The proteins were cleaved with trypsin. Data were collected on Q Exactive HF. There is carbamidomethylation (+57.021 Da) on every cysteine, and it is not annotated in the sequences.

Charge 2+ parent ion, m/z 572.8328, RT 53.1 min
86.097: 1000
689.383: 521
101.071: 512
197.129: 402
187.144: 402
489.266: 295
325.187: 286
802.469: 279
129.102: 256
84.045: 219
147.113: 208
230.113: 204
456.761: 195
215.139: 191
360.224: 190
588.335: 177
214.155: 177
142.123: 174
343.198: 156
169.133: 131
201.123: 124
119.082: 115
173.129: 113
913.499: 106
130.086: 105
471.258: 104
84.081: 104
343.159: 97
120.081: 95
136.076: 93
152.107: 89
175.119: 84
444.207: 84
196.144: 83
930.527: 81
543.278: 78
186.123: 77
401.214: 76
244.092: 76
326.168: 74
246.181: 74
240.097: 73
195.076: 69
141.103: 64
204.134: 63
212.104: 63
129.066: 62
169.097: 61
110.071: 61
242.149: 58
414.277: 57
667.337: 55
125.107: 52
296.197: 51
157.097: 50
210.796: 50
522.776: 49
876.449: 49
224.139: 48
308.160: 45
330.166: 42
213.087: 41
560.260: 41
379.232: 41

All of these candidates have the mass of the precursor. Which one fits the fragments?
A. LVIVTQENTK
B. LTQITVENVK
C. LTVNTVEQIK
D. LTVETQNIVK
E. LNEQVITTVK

The answer is B. Matched ions (b and y): 1 for A, 10 for B, 3 for C, 4 for D and 2 for E.

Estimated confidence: very high, 99%
Annotated peaks: y1 at 147.113; y2 at 246.181; y3 at 360.224; y4 at 489.266; y5 at 588.335; y6 at 689.383; y7 at 802.469; y8 at 930.527; b2 at 215.139; b3 at 343.198; y1-H2O at 129.102; y1-NH3 at 130.086; y4-H2O at 471.258; y8-NH3 at 913.499; y8-H2O++ at 456.761; b2-H2O at 197.129; b3-H2O at 325.187; b3-NH3 at 326.168; a2 at 187.144; internal-TV-CO at 173.129; internal-TV at 201.123; internal-TQ-H2O at 212.104; internal-QI-CO at 214.155; internal-TQ at 230.113; internal-QI at 242.149; internal-EN at 244.092; internal-TVE at 330.166; internal-VEN at 343.159; internal-TVEN at 444.207; imm(E-H2O) at 84.045; imm(K-NH3) at 84.081; imm(L/I) at 86.097; imm(Q) at 101.071